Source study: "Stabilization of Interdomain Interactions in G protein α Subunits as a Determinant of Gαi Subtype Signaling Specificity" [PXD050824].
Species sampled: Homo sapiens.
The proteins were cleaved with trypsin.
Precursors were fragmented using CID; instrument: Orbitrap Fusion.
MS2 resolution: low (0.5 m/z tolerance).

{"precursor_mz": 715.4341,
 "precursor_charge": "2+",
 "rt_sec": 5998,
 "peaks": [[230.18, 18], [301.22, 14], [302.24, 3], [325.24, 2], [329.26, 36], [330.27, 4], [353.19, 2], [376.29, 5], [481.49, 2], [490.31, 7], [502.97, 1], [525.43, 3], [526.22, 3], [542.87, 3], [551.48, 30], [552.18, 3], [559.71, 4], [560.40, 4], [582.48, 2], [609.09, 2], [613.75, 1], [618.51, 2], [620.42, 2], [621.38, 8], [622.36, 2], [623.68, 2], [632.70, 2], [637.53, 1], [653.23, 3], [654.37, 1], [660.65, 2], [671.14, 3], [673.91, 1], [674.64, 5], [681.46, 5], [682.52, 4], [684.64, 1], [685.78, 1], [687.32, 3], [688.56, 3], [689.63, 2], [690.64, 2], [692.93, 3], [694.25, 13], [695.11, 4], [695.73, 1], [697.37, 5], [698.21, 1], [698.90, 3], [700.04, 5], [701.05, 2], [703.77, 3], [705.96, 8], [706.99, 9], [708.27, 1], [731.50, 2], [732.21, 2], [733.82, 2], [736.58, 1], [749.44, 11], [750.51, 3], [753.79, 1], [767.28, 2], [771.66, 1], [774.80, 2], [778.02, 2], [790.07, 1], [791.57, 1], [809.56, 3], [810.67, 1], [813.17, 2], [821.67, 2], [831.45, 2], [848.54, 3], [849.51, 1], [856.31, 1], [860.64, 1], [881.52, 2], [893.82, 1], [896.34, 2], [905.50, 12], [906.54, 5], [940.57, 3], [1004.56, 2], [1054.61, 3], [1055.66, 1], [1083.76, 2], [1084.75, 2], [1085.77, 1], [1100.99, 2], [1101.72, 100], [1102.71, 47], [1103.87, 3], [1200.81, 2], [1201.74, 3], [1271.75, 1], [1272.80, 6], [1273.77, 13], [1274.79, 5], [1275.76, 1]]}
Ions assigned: 301.22 a1, 329.26 b1, 376.29 y1, 490.31 y2, 525.43 b3, 551.48 y8^2, 582.48 b4, 621.38 y3, 622.36 y3 iso1, 681.46 b5, 749.44 y4, 750.51 y4 iso1, 809.56 b6, 810.67 b6 iso1, 848.54 y5, 849.51 y5 iso1, 905.50 y6, 906.54 y6 iso1, 940.57 b7, 1054.61 b8, 1055.66 b8 iso1, 1101.72 y8, 1102.71 y8 iso1
Candidates:
1. [+229.1629]-VPVGVQMNK[+229.1629] (confidence 0.99)
PTMs: a TMT 6/10/11-plex tag on the N-terminus and a TMT 6/10/11-plex tag on K9
Chemical formula: C58[13C]8H114N14[15N]2O16S
Share of listed intensity explained: 58%
Bonds covered: 7 of 8
From protein: Embigin (EMB, Q6PCB8)
Residues: 201-209
Taxon: Homo sapiens
Measured neutral mass: 1428.854 Da